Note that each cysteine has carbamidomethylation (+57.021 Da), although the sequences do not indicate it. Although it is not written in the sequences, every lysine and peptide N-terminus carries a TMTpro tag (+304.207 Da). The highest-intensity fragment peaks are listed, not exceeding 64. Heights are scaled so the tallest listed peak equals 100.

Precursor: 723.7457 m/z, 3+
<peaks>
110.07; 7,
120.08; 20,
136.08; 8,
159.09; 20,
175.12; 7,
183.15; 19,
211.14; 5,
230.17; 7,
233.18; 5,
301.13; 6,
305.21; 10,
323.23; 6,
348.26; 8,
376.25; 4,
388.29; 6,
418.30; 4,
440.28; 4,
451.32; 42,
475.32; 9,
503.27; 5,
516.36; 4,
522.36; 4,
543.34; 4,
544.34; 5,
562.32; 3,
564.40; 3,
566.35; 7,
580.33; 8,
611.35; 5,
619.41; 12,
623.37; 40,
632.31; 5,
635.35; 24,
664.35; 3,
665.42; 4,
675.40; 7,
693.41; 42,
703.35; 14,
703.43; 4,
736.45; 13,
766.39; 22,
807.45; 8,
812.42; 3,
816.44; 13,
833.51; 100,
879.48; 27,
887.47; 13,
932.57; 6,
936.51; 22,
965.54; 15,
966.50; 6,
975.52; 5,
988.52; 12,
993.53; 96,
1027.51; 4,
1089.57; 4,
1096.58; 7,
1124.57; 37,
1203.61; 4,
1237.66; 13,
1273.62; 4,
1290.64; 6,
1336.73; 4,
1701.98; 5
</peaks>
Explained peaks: W immonium (159.09); internal PI-CO (183.15); internal PI (211.14); internal WGG (301.13); tag ion (305.21); y1 (451.32); b3-H2O (562.32); y2 (566.35); b3 (580.33); y3 (623.37); a4 (665.42); b4-H2O (675.40); b4 (693.41); y4 (736.45); y5 (833.51); b5 (879.48); y6 (932.57); b6 (936.51); a7 (965.54); b7-H2O (975.52); b7 (993.53); a8 (1096.58); b8 (1124.57); b9 (1237.66); b10 (1336.73)
First choice: STSLWGGMLVPIGDK
Confidence: high
Could also be: none found
Modified residues: only the fixed ones; Calculated monoisotopic mass: 2168.2161 Da; Matched intensity: 66%; Bond coverage: 12 of 14; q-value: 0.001; Source protein: Sorting and assembly machinery component 50 homolog (Samm50, Q6AXV4); Protein's organism: Rattus norvegicus; Measured neutral mass: 2168.215 Da

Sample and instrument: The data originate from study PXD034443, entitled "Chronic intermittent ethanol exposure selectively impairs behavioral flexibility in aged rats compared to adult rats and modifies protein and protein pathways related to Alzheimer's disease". Species of origin: Rattus norvegicus. Sample conditions: material: hippocampus; time: aged (70 weeks old at start); tmt mix: ethanol gavage and water gavage rats; fraction: 18. Enzymatic digestion was performed using trypsin. These spectra were measured on Q Exactive HF.